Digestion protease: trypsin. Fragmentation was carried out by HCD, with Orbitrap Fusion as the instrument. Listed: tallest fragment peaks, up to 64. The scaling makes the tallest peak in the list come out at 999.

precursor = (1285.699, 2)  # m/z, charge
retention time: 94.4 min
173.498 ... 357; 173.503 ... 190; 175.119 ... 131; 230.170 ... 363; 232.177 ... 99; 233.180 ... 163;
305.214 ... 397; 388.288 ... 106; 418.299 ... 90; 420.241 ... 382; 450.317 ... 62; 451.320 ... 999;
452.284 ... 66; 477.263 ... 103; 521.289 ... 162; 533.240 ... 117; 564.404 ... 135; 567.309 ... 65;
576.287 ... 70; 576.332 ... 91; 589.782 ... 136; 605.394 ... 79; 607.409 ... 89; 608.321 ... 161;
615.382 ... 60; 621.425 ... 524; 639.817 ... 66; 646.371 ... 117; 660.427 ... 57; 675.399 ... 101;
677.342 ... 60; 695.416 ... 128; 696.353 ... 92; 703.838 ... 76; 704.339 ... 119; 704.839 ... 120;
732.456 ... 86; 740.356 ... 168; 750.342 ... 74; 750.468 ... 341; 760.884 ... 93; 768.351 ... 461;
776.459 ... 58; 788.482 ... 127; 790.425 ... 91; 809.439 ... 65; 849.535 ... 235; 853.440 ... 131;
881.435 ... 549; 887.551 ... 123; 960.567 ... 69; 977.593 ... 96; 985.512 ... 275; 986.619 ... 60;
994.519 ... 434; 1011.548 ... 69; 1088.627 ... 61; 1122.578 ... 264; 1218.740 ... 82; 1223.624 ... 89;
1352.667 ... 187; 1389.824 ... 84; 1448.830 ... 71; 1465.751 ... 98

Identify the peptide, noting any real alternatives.
[TMTpro]-DTSC[Carbamidomethyl]LLQTELQQVEGLK[TMTpro]
Est. probability: 0.99

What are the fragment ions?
{"whole tag": 305.214, "b1": 420.241, "y1": 451.320, "b2": 521.289, "y2": 564.404, "b3": 608.321, "y3": 621.425, "y4-H2O": 732.456, "a4": 740.356, "b4-H2O": 750.342, "y4": 750.468, "b4": 768.351, "y5": 849.535, "a5": 853.440, "b5": 881.435, "y6-NH3": 960.567, "y6": 977.593, "b6": 994.519, "y7-NH3": 1088.627, "b7": 1122.578, "y8": 1218.740, "b8": 1223.624, "b9": 1352.667, "y10": 1448.830, "b10": 1465.751}

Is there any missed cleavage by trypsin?
No missed cleavages.

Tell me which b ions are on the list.
b1, b2, b3, b4, b5, b6, b7, b8, b9 and b10.

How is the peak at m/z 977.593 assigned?
The peak at m/z 977.593 is y6: the last 6 residues (QVEGLK), charge 1+.

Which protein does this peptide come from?
RUN and FYVE domain-containing protein 1 (Rufy1, F1LR42), residues 573 to 589.